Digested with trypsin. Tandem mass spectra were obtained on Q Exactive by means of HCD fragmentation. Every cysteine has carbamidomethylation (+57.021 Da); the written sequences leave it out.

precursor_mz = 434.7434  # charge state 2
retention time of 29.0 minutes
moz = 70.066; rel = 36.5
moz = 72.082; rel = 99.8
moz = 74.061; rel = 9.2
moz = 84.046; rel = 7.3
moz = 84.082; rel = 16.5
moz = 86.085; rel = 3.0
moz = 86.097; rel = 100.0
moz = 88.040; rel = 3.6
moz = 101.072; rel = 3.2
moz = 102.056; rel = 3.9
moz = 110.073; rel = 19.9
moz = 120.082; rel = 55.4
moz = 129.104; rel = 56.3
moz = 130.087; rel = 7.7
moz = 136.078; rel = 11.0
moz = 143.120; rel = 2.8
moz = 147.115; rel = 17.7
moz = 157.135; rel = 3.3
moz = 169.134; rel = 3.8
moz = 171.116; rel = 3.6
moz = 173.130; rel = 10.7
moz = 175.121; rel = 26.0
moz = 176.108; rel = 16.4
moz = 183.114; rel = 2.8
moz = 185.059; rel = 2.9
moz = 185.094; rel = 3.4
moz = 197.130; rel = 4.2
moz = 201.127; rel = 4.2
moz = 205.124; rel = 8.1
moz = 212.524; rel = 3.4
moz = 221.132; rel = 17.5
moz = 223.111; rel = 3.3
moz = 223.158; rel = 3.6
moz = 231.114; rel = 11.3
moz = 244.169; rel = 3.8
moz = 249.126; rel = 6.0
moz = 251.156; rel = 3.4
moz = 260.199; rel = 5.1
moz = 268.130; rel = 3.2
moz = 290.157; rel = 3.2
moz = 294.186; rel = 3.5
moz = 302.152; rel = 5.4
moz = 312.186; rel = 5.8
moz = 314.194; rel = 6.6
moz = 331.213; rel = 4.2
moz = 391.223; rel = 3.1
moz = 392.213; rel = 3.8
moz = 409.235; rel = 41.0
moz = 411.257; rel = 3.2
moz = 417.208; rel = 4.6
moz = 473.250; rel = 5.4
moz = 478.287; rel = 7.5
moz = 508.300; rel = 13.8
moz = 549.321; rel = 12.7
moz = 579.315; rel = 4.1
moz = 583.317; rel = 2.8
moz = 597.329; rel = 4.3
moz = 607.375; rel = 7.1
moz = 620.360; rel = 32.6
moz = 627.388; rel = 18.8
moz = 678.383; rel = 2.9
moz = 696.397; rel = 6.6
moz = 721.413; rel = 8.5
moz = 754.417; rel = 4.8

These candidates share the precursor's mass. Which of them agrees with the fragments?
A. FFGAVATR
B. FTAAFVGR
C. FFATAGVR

B fits best.

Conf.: almost certain, 98%
Annotation: y1 = 175.121 | y3 = 331.213 | y4 = 478.287 | y5 = 549.321 | y6 = 620.360 | y7 = 721.413 | b2 = 249.126 | b2-H2O = 231.114 | b3-H2O = 302.152 | a2 = 221.132 | Imm-V = 72.082 | Imm-T = 74.061 | Imm-F = 120.082